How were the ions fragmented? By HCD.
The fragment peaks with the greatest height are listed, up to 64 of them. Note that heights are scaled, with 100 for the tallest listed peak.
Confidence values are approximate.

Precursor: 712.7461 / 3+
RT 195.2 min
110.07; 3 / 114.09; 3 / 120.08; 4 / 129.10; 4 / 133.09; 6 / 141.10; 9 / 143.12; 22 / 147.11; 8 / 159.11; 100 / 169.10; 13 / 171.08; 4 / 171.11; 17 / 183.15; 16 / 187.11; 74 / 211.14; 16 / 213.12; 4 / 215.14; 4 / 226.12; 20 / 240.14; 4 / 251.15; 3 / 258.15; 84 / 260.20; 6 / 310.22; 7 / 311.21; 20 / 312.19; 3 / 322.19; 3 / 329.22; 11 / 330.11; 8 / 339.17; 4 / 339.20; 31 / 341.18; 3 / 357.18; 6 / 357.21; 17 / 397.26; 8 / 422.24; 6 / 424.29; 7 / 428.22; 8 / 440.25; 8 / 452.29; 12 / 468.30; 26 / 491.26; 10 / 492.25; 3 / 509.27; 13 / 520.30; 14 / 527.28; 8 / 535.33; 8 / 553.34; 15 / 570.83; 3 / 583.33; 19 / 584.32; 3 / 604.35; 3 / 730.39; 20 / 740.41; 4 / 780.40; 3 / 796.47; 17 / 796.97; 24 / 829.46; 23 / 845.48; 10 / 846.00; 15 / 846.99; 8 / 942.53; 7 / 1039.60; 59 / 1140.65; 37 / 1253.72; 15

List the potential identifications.
SVAVSTPAGLITPIVFN[Deamidated]AHIK, 0.99

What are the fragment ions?
mz,ion
110.07,imm. H
120.08,imm. F
129.10,y1-H2O
143.12,int VA-CO
147.11,y1
159.11,a2
169.10,b2-H2O
171.11,int VA
183.15,int PI-CO
187.11,b2
211.14,int PI
215.14,int IT
226.12,int PAG
240.14,b3-H2O
251.15,int HI
258.15,b3
260.20,y2
310.22,int PIV
312.19,int ITP
322.19,int AHI
329.22,a4
339.20,b4-H2O
357.18,int STPA
357.21,b4
397.26,y3
452.29,int PAGLI
468.30,y4
520.30,y9(2+)
527.28,b6-H2O
553.34,int PAGLIT
570.83,y10(2+)
583.33,y5
730.39,y6
796.47,y15(2+)
796.97,y15(2+) isotope
829.46,y7
846.99,y16(2+)
1039.60,y9
1140.65,y10

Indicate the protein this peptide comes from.
Dihydrolipoyllysine-residue acetyltransferase component of pyruvate dehydrogenase complex, mitochondrial (DLAT, P10515), residues 512 to 532.